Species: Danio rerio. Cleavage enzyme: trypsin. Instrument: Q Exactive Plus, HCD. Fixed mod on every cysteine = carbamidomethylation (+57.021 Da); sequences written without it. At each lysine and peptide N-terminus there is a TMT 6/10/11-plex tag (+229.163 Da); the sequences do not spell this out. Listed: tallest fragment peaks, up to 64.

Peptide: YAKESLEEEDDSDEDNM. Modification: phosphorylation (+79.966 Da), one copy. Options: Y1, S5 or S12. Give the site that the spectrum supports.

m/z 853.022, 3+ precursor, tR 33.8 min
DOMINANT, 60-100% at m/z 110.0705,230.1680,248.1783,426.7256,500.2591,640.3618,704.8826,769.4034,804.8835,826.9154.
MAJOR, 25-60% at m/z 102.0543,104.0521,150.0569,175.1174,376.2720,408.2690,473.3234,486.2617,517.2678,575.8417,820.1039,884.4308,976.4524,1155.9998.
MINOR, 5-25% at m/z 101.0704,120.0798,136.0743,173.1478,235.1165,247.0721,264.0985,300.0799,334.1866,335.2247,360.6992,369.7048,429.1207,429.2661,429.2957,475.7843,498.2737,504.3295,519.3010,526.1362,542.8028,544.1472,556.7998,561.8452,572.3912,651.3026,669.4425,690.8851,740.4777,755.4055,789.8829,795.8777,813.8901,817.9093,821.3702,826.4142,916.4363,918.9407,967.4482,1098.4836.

The modification is assigned to S12: YAKESLEEEDDS(+79.97)DEDNM. Supporting ion data: b7^2+ at 640.3618, b8^2+ at 704.8826 and b10^2+ at 826.9154. Fit: S12, not S5. The ions b7^2+ at 640.3618, b8^2+ at 704.8826 and b10^2+ at 826.9154 fit S12 and not Y1.

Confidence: near certain
Fragment assignments: 102.05 is imm(E), 104.05 is imm(M), 136.07 is imm(Y), 150.06 is y1, 230.17 is cleaved tag, 247.07 is y2-NH3, 264.10 is y2, 475.78 is b4^2+, 519.30 is b5^2+, 575.84 is b6^2+, 640.36 is b7^2+, 704.88 is b8^2+, 769.40 is b9^2+, 817.91 is b10-H2O^2+, 826.92 is b10^2+, 884.43 is b11^2+, 918.94 is b12-H3PO4^2+, 976.45 is b13-H3PO4^2+, 1098.48 is b15-H3PO4^2+